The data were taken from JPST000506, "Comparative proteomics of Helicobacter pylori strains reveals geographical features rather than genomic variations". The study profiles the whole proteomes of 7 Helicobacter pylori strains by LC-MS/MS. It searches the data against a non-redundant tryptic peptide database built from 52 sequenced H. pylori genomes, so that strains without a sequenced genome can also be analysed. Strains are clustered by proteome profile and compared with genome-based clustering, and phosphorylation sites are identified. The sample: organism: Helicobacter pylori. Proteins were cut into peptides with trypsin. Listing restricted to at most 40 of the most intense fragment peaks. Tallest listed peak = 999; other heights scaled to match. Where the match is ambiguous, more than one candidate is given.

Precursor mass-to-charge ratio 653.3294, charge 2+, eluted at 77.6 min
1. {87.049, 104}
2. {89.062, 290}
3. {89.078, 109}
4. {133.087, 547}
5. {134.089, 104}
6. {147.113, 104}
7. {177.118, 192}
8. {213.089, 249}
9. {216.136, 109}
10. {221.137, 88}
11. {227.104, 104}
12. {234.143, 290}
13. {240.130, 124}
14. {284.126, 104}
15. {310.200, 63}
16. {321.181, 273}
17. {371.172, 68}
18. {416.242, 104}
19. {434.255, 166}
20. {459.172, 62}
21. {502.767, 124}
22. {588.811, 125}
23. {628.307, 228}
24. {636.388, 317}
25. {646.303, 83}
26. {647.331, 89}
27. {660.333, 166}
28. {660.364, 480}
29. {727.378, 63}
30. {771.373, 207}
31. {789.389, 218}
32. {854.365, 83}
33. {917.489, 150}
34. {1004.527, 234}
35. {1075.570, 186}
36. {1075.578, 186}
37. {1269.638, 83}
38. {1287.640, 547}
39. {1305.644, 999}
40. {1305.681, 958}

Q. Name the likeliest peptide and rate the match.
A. ETASKEPEISSK (very strong)

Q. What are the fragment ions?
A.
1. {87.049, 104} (?)
2. {89.062, 290} (?)
3. {89.078, 109} (?)
4. {133.087, 547} (?)
5. {134.089, 104} (?)
6. {147.113, 104} (y(1))
7. {177.118, 192} (?)
8. {213.089, 249} (b(2)-H2O)
9. {216.136, 109} (y(2)-H2O)
10. {221.137, 88} (?)
11. {227.104, 104} (?)
12. {234.143, 290} (y(2))
13. {240.130, 124} (?)
14. {284.126, 104} (b(3)-H2O)
15. {310.200, 63} (?)
16. {321.181, 273} (y(3))
17. {371.172, 68} (?)
18. {416.242, 104} (?)
19. {434.255, 166} (y(4))
20. {459.172, 62} (?)
21. {502.767, 124} (y(9)^2)
22. {588.811, 125} (y(11)^2)
23. {628.307, 228} (?)
24. {636.388, 317} (?)
25. {646.303, 83} (b(6))
26. {647.331, 89} (?)
27. {660.333, 166} (?)
28. {660.364, 480} (y(6))
29. {727.378, 63} (?)
30. {771.373, 207} (y(7)-H2O)
31. {789.389, 218} (y(7))
32. {854.365, 83} (?)
33. {917.489, 150} (y(8))
34. {1004.527, 234} (y(9))
35. {1075.570, 186} (y(10))
36. {1075.578, 186} (?)
37. {1269.638, 83} (?)
38. {1287.640, 547} (?)
39. {1305.644, 999} (precursor)
40. {1305.681, 958} (?)

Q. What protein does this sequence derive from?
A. Sodium:calcium antiporter (HGK51_00605, A0ABD7CBC3, Helicobacter pylori), residues 238 to 249; number of other genes with the same peptide: 1.

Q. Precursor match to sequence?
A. Error in ppm: -1.3 (calculated m/z 653.3303).